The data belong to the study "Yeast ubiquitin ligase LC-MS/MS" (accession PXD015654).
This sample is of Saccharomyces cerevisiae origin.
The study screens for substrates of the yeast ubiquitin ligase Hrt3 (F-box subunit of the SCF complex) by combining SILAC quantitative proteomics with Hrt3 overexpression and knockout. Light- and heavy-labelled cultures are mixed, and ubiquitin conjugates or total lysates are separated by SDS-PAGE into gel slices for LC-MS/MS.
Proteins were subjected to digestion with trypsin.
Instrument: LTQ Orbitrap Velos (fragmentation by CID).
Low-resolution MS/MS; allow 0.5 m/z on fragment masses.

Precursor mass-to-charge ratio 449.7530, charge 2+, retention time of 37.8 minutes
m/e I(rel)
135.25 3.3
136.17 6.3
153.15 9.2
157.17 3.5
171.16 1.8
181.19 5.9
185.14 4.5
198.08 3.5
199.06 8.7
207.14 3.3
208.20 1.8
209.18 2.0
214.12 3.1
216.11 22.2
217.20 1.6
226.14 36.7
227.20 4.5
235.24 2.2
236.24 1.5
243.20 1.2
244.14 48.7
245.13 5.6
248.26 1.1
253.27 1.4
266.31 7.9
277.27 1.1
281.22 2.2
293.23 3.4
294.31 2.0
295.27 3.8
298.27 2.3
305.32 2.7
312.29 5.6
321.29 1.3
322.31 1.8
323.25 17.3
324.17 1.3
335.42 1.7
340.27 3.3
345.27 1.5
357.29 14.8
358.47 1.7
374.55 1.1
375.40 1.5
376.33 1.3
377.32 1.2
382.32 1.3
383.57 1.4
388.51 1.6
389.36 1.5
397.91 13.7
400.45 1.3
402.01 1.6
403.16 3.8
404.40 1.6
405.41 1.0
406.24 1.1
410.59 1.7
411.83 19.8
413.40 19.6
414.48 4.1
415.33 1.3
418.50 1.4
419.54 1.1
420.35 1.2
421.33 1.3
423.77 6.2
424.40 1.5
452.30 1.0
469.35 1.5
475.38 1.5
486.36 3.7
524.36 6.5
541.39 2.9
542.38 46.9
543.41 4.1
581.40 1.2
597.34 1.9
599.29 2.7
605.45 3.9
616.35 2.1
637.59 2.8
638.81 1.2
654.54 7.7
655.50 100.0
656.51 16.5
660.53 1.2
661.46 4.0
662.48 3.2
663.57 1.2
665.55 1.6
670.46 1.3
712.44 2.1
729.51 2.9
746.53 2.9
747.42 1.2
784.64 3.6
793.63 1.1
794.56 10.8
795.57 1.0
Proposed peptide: ENGIQLPK (leaning)
Precursor neutral mass: 897.491 Da
What each peak is: 655.50: y6; 244.14: b2 or y2; 542.38: b5; 226.14: b2-H2O or y2-H2O; 216.11: a2; 656.51: y6 isotope; 357.29: y3; 524.36: b5-H2O; 543.41: b5 isotope; 340.27: y3-NH3; 358.47: y3 isotope